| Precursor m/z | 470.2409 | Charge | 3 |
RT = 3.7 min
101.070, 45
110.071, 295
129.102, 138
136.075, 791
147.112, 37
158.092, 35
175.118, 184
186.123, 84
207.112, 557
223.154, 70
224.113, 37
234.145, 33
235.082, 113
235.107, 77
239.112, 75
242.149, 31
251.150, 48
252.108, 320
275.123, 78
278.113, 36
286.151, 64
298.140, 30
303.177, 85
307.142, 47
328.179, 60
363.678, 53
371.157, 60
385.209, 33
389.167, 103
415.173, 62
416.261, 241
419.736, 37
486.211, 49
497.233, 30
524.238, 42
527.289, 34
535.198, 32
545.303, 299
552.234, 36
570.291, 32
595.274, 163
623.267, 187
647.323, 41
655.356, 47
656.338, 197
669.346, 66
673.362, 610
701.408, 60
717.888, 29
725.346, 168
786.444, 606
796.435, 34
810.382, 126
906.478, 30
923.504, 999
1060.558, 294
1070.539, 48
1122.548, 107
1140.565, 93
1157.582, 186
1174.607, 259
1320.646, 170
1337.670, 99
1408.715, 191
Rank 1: AYNHHIQELQR (confidence 99%)
Mods: none; Chemical formula: C61H93N21O18; Precursor error: +0.1 ppm; Matched intensity: 83%; Bonds covered: 10 of 10; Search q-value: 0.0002
Fragment assignments: 101.070 imm. Q, 110.071 imm. H, 136.075 imm. Y, 158.092 y1-NH3, 175.118 y1, 207.112 a2, 223.154 int. HI-CO, 224.113 int. NH-CO, 235.107 b2, 242.149 int. IQ, 251.150 int. HI, 252.108 int. NH, 275.123 int. HH, 278.113 int. YN, 286.151 y2-NH3, 303.177 y2, 328.179 y5-H2O++, 385.209 y6-NH3++, 389.167 int. NHH, 415.173 int. YNH, 416.261 y3, 486.211 b4, 497.233 b8++, 527.289 y4-H2O, 545.303 y4, 552.234 int. YNHH, 595.274 a5, 623.267 b5, 655.356 y5-H2O, 656.338 y5-NH3, 673.362 y5, 786.444 y6, 906.478 y7-NH3, 923.504 y7, 1060.558 y8, 1157.582 y9-NH3, 1174.607 y9, 1320.646 y10-NH3, 1337.670 y10, 1408.715 precursor

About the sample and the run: The protease here was trypsin. Mass spectrometer: Orbitrap Fusion Lumos.